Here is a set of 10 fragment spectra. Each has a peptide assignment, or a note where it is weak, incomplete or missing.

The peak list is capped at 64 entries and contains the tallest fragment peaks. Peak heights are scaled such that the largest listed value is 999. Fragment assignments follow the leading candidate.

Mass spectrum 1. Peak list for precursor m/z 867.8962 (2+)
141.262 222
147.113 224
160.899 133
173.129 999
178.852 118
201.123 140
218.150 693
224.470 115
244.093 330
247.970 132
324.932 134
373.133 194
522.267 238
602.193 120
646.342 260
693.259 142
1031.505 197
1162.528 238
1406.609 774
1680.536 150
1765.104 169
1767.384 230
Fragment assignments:
147.113,y1 +K
218.150,y2 +A
646.342,y6
1031.505,y9 +Q(+0.98)QQ
1162.528,y10 +M
1406.609,y12 +DE
201.123,b2 +SL
173.129,a2
244.093,int(QD)
373.133,int(QDE)
Sequences that fit:
1. SLQDEMQ(+0.98)QQDEAIAK (confidence 40%)
2. SLQDEMQQQ(+0.98)DEAIAK (confidence 30%)
3. SLQDEMQQ(+0.98)QDEAIAK (confidence 25%)
These differ only in where the modification sits.

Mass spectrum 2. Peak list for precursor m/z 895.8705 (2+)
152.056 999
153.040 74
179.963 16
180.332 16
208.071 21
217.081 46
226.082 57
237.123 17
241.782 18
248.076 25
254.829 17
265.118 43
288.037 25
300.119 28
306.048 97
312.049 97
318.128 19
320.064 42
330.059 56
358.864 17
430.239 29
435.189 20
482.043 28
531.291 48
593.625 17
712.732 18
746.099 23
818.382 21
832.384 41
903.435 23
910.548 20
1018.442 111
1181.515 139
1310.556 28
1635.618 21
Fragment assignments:
430.239,y4
531.291,y5 +T
832.384,y8 +S(+27.99)AD
1018.442,y10 +DA
1181.515,y11 +Y
1310.556,y12 +E
217.081,b2 +SE
318.128,b3 +T
300.119,b3-H2O
Sequences that fit:
1. SETYEYDAS(+27.99)ADTPASR (confidence 85%)

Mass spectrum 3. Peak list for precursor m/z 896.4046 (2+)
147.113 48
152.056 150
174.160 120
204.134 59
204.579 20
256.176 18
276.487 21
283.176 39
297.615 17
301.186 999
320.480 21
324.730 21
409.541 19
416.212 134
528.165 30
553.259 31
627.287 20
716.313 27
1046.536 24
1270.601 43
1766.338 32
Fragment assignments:
147.113,y1 +K
204.134,y2 +G
301.186,y3 +P
553.259,y5 +ID(+23.96)
716.313,y6 +Y
1270.601,y11
283.176,y3-H2O
627.287,y11-NH3(2+)
Sequences that fit:
1. ASSFEPESQLYIDPGK, carrying an aluminium ion in place of three protons (+23.958 Da) at an undetermined site (confidence 40%)

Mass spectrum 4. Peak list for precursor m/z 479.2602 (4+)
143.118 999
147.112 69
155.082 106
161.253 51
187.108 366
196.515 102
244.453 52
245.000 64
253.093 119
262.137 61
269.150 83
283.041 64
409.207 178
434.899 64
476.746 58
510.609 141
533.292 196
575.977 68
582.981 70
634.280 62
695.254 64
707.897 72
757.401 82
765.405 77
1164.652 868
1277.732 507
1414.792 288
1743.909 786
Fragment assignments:
476.746,y7(2+)
533.292,y8(2+) +I
1164.652,y9 +V
1277.732,y10 +L
1414.792,y11 +H
707.897,y11(2+)
765.405,y12(2+) +D
510.609,y12(3+)
1743.909,y14 +DV
143.118,a2
253.093,int(DH)
Sequences that fit:
1. GLDVDHLVIEH(+57.02)INVQR (confidence 35%)

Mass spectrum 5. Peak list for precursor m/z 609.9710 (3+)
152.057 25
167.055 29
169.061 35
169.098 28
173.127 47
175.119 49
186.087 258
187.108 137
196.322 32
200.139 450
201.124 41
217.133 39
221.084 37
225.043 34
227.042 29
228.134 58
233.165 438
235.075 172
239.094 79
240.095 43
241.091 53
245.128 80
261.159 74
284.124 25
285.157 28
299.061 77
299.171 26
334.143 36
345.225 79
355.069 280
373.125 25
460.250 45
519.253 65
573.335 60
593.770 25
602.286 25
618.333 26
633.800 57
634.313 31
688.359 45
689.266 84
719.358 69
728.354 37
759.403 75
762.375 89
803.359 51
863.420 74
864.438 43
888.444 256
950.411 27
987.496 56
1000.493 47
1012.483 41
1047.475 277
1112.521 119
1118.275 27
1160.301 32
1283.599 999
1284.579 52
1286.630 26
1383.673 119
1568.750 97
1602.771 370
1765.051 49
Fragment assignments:
175.119,y1 +R
762.375,y7
863.420,y8 +T
1000.493,y9 +H
593.770,y11(2+) +AD
1283.599,y12 +P
261.159,b2 +FL
633.800,y12-NH3(2+)
233.165,a2
284.124,int(PAD)
285.157,int(GQV)
299.171,int(LGQ)
Sequences that fit:
1. FLGQVPADHTS(+27.99)GSTNIR (confidence 15%)
2. FLGQVPADHTSGS(+27.99)TNIR (confidence 15%)
3. FLGQVPADHTSGST(+27.99)NIR (confidence 10%)
These differ only in where the modification sits.

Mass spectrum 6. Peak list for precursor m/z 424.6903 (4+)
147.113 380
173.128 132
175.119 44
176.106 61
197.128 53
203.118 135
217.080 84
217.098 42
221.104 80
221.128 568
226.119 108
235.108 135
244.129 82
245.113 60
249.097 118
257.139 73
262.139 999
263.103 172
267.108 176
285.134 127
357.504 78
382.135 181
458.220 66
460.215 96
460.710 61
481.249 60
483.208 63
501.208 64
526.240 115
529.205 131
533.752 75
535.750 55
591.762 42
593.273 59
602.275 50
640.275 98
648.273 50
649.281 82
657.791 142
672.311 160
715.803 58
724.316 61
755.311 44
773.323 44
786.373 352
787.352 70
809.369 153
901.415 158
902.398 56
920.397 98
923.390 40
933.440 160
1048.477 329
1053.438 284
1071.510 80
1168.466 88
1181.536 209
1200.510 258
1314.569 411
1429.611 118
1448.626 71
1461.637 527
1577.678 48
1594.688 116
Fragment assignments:
147.113,y1 +K
262.139,y2 +D
460.215,y7(2+)
533.752,y8(2+) +F
602.275,y9(2+) +H
724.316,y11(2+) +DE
483.208,y11(3+)
1594.688,y12 +F
244.129,y2-H2O
245.113,y2-NH3
901.415,y7-H2O
902.398,y7-NH3
1048.477,y8-H2O
593.273,y9-H2O(2+)
1314.569,y10-H2O
657.791,y10-H2O(2+)
1429.611,y11-H2O
715.803,y11-NH3(2+)
1577.678,y12-NH3
221.128,a2
235.108,int(FD-CO)
249.097,int(EH-H2O)
257.139,int(HF-CO)
263.103,int(FD)
267.108,int(EH)
285.134,int(HF)
382.135,int(DEH)
529.205,int(FDEH)
773.323,int(PRGEW(+31.99)D)
Sequences that fit:
1. TFDEHFPRGEW(+31.99)DK (confidence 85%)

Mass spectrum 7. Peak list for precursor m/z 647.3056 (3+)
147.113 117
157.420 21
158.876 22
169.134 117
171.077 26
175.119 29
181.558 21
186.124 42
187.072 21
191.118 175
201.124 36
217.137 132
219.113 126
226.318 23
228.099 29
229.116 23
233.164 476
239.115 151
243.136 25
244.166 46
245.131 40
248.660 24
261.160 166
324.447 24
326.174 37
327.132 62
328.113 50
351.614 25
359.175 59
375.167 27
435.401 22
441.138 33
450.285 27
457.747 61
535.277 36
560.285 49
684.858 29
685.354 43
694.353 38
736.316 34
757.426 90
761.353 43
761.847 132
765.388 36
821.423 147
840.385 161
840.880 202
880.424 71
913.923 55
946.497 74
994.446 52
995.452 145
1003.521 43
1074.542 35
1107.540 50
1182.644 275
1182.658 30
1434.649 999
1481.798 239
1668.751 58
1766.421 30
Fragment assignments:
147.113,y1 +K
450.285,y3 +RF
694.353,y5 +ED
765.388,y6 +A
880.424,y7 +N(+0.98)
995.452,y8 +D
1434.649,y12
761.353,y13(2+) +S
840.385,y15(2+) +GT
913.923,y16(2+) +F
261.160,b2 +IF
233.164,a2
187.072,int(N(+0.98)A)
327.132,int(PND)
840.880,y15(2+)+i
Sequences that fit:
1. IFGTSPNDIDN(+0.98)AEDRFK (confidence 98%)

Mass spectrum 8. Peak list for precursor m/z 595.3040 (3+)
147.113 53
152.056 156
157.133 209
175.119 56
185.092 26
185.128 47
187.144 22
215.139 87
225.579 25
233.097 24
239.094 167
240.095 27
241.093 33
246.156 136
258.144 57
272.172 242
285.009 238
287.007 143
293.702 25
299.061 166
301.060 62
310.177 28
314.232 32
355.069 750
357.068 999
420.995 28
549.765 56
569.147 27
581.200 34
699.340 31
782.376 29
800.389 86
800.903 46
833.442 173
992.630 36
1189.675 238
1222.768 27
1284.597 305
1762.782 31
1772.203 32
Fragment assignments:
175.119,y1 +R
246.156,y2 +A
549.765,y9(2+)
1284.597,y10 +W
699.340,y11(2+) +I
800.389,y13(2+) +TT
185.128,b2 +AL
157.133,a2
Sequences that fit:
1. ALTTIWAEH(+57.02)LSEEAR (confidence 30%)

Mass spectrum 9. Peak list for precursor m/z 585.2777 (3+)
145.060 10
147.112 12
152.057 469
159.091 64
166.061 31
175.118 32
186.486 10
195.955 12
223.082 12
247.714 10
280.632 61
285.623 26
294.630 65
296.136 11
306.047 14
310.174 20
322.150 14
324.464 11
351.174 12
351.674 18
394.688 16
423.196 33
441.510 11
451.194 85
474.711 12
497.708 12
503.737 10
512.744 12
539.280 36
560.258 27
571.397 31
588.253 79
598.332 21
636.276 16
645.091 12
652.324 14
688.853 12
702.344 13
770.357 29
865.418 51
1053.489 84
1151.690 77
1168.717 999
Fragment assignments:
147.112,y1 +K
310.174,y2 +Y
539.280,y4 +TQ
702.344,y5 +Y
351.674,y5(2+)
865.418,y6 +Y
1053.489,y8 +ST
652.324,y10(2+) +HL
166.061,b1 +(+27.99)-H
223.082,b2 +G
322.150,b3 +V
451.194,b4 +E
588.253,b5 +H
294.630,b5(2+)
351.174,b6(2+) +L
394.688,b7(2+) +S
285.623,b5-H2O(2+)
770.357,b7-H2O
423.196,a4
560.258,a5
Sequences that fit:
1. (+27.99)-HGVEHLSTYYTQYK (confidence 90%)

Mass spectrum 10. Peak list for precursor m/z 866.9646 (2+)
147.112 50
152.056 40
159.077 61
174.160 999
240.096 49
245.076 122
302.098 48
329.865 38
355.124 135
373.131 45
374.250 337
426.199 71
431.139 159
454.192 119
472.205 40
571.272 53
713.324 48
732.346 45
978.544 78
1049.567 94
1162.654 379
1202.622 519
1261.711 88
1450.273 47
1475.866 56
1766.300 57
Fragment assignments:
147.112,y1 +K
374.250,y3 +AR
978.544,y9
1049.567,y10 +A
1162.654,y11 +I
1261.711,y12 +V
373.131,b3 +EQD
472.205,b4 +V
571.272,b5 +V
240.096,b2-H2O
355.124,b3-H2O
454.192,b4-H2O
Sequences that fit:
1. EQDVVIAFASALN(+0.98)ARK (confidence 85%)

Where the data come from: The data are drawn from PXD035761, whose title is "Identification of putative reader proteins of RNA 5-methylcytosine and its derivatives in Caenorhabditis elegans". Source species: Caenorhabditis elegans. Whole-worm lysate pulldown with biotinylated modified RNA baits; TCEP reduction, iodoacetamide alkylation, Lys-C/trypsin digestion, C18 desalting; nano RP-LC (50 cm EASY-Spray C18, 4 h gradient) on Q Exactive, DDA top-15 HCD; MaxQuant, iBAQ. Enzyme: trypsin. Instrument | Q Exactive. Fragment m/z values are singly charged equivalents where a charge could be assigned, and as recorded otherwise.